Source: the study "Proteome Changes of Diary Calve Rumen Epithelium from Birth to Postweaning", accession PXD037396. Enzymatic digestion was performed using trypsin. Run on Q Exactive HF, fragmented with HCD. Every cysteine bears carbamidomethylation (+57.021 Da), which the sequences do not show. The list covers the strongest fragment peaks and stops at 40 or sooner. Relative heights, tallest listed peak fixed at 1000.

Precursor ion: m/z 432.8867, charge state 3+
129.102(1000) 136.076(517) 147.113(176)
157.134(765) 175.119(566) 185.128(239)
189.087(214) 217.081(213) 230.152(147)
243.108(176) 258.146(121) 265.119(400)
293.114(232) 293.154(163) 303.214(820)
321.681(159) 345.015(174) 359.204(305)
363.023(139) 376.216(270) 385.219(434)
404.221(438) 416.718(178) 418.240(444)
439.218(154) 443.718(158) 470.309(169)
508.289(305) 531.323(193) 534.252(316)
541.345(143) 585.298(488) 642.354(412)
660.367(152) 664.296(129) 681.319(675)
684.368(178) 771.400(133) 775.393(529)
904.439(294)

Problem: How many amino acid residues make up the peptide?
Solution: The peptide is 10 residues long.

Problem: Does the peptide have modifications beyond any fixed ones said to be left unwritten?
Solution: The answer is yes: deamidation on N8.

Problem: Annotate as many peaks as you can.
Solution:
y1 175.119
y2 303.214
y3 418.240
y4 531.323
y5 660.367
y6 775.393
y7 904.439
y8^2 534.252
b2 230.152
y5-H2O 642.354
y5-H2O^2 321.681
y7-H2O^2 443.718
imm. Y 136.076

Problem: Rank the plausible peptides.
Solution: TKYEDEIN[Deamidated]KR
Confidence: very strong, 99%

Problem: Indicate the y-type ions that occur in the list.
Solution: y1, y2, y3, y4, y5, y6, y7 and y8.

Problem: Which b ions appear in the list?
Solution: b2.

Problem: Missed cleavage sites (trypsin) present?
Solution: 2, C-terminal to K2 and K9.

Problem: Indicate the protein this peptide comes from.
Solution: Keratin, type II cytoskeletal 79 (KRT79, Q148H7), residues 232 to 241; it is shared, with other genes numbering 1.